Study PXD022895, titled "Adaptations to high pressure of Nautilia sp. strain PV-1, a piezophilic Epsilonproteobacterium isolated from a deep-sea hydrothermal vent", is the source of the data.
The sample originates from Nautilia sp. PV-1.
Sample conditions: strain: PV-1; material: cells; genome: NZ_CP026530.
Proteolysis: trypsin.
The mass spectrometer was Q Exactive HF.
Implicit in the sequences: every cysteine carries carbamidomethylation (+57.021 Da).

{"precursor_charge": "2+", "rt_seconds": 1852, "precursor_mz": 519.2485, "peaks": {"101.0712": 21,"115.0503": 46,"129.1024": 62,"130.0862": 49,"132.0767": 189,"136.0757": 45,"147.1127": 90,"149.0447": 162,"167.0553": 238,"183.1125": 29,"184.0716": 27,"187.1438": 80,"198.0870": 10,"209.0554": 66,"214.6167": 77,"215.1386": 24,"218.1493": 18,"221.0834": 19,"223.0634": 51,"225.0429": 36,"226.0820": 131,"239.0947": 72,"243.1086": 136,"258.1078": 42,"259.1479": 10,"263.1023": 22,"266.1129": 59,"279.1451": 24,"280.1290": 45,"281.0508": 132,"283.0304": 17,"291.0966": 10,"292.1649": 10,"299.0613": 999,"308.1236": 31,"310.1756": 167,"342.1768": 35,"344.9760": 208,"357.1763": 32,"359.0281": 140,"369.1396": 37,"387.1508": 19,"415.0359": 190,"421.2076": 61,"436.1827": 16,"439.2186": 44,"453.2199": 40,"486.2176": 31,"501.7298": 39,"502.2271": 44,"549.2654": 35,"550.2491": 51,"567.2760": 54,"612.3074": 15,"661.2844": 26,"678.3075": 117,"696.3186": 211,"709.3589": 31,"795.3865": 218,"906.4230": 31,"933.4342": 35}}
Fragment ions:
y1: 147.1127
y2: 310.1756
y3: 439.2186
y4: 567.2760
y5: 696.3186
y6: 795.3865
b2: 243.1086
b3: 342.1768
y1-18: 129.1024
y1-17: 130.0862
y2-18: 292.1649
y3-18: 421.2076
y4-18: 549.2654
y4-17: 550.2491
y5-18: 678.3075
y7-17: 906.4230
y7-18^2: 453.2199
b2-17: 226.0820
internal QVE: 357.1763
internal EQE-18: 369.1396
internal EQE: 387.1508
internal VEQE: 486.2176
imm Q: 101.0712
imm Y: 136.0757
Call: NQVEQEYK
Confidence: confident, 99%
Alternative assignments: none close
Calculated mass: 1036.4825 Da
Error: -0.1 ppm
Intensity explained: 34%
Bonds covered: 6 of 7
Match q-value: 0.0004
From protein: Elongation factor G (fusA, B9L7K0)
Residues: 489-496